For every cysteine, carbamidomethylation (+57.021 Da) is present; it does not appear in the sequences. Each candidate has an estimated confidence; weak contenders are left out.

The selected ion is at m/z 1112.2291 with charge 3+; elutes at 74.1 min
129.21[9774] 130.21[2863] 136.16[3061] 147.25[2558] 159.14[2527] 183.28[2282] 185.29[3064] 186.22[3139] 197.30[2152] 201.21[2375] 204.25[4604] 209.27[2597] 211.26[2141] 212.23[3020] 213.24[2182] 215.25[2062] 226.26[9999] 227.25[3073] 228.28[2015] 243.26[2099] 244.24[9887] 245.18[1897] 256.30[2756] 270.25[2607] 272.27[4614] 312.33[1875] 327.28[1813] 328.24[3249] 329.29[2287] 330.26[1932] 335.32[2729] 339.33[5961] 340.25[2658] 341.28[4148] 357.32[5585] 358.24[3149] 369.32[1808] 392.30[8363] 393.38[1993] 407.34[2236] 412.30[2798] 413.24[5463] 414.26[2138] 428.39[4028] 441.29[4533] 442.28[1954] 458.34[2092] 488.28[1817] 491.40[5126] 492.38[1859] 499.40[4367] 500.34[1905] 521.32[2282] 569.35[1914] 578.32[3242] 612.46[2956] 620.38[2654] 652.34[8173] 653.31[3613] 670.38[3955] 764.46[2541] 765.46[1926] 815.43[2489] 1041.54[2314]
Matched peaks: 147.25 y1+ +K | 204.25 y2+ +G | 335.32 y3+ +M | 392.30 y4+ +G | 491.40 y5+ +V | 620.38 y6+ +E | 244.24 b2+ +DK | 357.32 b3+ +L | 428.39 b4+ +A | 499.40 b5+ +A | 612.46 b6+ +I | 129.21 y1-H2O+ | 186.22 y2-H2O+ | 226.26 b2-H2O+ | 339.33 b3-H2O+ | 159.14 imm W | 393.38 y4+ M+1 | 492.38 y5+ M+1 | 500.34 b5+ M+1
Interpretation: DKLAAITDWTAENVHHAIQATADELEVGMGK 0.90
Modifications: none; Chemical formula: C144H228N40O49S; Monoisotopic mass: 3333.6300 Da; Explained intensity: 42%; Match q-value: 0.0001; Organism: Escherichia coli

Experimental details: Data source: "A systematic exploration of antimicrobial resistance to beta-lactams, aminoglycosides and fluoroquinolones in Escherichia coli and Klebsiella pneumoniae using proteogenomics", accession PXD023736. Sampled organism(s): Escherichia coli. Enzyme: trypsin. Instrument: Orbitrap Fusion Lumos, HCD. The fragment scans are low resolution (about ±0.5 m/z).